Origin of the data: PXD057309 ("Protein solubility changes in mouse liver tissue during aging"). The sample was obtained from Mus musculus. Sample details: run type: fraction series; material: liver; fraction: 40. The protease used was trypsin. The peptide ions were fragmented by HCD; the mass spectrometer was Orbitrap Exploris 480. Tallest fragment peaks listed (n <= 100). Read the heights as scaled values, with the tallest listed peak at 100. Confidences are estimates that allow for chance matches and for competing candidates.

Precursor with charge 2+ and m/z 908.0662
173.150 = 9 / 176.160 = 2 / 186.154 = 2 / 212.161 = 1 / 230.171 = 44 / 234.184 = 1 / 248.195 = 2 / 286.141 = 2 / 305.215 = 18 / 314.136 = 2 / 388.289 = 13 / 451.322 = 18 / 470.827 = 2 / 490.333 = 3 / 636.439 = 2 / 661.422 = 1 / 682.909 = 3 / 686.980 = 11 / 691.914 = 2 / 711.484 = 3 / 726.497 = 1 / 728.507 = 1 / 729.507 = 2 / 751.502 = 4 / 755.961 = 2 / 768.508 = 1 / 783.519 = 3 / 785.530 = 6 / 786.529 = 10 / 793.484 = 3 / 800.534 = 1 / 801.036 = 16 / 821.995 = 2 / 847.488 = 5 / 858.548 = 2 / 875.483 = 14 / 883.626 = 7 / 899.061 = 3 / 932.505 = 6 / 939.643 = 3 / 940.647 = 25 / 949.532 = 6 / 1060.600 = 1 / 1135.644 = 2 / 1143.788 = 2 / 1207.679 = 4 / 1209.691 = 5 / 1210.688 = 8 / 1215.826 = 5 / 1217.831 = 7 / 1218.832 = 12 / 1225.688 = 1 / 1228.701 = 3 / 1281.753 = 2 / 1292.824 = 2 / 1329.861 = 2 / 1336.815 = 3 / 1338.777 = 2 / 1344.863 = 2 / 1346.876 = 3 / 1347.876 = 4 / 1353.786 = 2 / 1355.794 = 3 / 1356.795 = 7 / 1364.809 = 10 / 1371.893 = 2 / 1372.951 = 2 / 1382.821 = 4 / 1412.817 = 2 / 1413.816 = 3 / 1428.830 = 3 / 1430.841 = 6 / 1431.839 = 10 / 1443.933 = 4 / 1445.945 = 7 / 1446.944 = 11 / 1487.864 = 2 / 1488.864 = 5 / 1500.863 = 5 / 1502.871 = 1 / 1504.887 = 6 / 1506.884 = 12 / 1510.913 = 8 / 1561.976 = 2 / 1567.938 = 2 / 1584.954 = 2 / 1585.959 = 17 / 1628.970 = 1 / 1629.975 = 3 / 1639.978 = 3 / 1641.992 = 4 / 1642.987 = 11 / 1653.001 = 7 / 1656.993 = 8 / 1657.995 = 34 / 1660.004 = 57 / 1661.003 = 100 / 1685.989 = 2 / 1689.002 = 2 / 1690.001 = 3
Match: [Acetyl]-GDVEK[TMTpro]GK[TMTpro]K[TMTpro] 99%
Mods: acetylation on the N-terminus, a TMTpro tag on K5, a TMTpro tag on K7 and a TMTpro tag on K8; Monoisotopic mass: 1814.1083 Da; Bonds covered: 7 of 7; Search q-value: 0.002; Stretches of unproven order: none
Peak identities: y1 451.322 | y2 883.626 | y3 940.647 | y4 1372.951 | y4^2+ 686.980 | y5^2+ 751.502 | y6^2+ 801.036 | y7^2+ 858.548 | b3 314.136 | b5 875.483 | b6 932.505 | b7 1364.809 | b7^2+ 682.909 | a3 286.141 | a5 847.488 | a7 1336.815 | precursor-18^2+ 899.061 | cleaved tag 305.215